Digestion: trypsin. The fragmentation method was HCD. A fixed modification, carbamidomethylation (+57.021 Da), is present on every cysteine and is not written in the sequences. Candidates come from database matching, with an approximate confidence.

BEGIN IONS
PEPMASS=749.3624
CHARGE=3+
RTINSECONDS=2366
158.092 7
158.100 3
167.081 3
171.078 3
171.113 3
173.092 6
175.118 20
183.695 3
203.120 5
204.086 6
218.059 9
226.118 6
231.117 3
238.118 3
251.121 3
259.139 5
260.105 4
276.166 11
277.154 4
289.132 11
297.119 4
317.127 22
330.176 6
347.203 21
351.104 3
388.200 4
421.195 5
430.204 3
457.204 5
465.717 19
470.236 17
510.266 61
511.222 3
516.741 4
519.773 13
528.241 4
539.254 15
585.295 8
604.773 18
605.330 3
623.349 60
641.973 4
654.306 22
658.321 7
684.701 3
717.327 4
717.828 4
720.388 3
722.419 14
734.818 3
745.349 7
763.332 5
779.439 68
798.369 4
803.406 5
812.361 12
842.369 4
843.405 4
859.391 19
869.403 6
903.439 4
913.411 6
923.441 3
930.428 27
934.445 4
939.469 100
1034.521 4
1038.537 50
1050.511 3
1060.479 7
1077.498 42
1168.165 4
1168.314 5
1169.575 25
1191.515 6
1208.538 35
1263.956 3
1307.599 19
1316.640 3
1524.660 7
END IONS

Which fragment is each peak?
158.092	y1-NH3
173.092	internal AT
175.118	y1
203.120	internal MV-CO
218.059	internal CG
231.117	internal MV
259.139	y2-NH3
260.105	internal VC
276.166	y2
277.154	internal LY
317.127	internal VCG
330.176	y3-NH3
347.203	y3
421.195	b8-H2O++
430.204	b8++
457.204	b9-NH3++
465.717	b9++
470.236	y8++
510.266	y4
519.773	y9++
528.241	internal PSASNA
539.254	b10++
585.295	y10++
604.773	b11++
623.349	y5
654.306	b12++
658.321	b6
722.419	y6
745.349	b7
779.439	y7
812.361	b15++
842.369	b8-NH3
859.391	b8
913.411	b9-NH3
930.428	b9
939.469	y8
1038.537	y9
1060.479	b10-NH3
1077.498	b10
1169.575	y10
1191.515	b11-NH3
1208.538	b11
1307.599	b12
1316.640	y11
1524.660	b14

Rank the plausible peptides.
[Gln->pyro-Glu]-QYKPSASNAFMVCGVLYATR (99%)